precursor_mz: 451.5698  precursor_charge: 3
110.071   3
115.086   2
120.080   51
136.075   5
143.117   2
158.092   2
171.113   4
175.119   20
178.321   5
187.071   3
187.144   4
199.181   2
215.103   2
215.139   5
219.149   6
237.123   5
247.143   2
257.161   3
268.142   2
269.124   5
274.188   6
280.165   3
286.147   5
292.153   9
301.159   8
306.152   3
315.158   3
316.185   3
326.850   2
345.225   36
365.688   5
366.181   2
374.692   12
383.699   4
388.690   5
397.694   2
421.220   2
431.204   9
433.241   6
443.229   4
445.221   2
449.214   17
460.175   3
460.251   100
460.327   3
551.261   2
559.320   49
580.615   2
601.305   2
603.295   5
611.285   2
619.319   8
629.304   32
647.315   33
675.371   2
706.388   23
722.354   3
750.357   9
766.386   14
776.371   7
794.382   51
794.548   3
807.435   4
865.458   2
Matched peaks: 175.119 = y1 +R, 274.188 = y2 +V, 345.225 = y3 +A, 460.251 = y4 +D, 559.320 = y5 +V, 280.165 = y5(2+), 706.388 = y6 +F, 807.435 = y7 +T, 449.214 = b3 +ERY, 647.315 = b5 +PT, 794.382 = b6 +F, 397.694 = b6(2+), 158.092 = y1-17, 257.161 = y2-17, 443.229 = y4-17, 268.142 = b2-18, 269.124 = b2-17, 431.204 = b3-18, 629.304 = b5-18, 315.158 = b5-18(2+), 776.371 = b6-18, 388.690 = b6-18(2+), 421.220 = a3, 619.319 = a5, 766.386 = a6, 143.117 = internal AV-28, 171.113 = internal AV, 187.071 = internal DA, 215.103 = internal VD, 219.149 = internal FV-28, 247.143 = internal FV, 120.080 = F immonium, 136.075 = Y immonium
First choice: ERYPTFVDAVR - firm
Modified residues: none | Precursor error: -0.6 ppm | Explained intensity: 80% | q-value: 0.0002 | Observed mass: 1351.688 Da | Order not shown by the fragments: E1-Y3

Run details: Organisms in this study: Yarrowia lipolytica and Rhodotorula toruloides. Sample conditions: strain: IFO0880; material: cells; method: label-free data-dependent acquisition, Orbitrap Fusion Lumos. Protease used: trypsin. Ion dissociation was performed by HCD.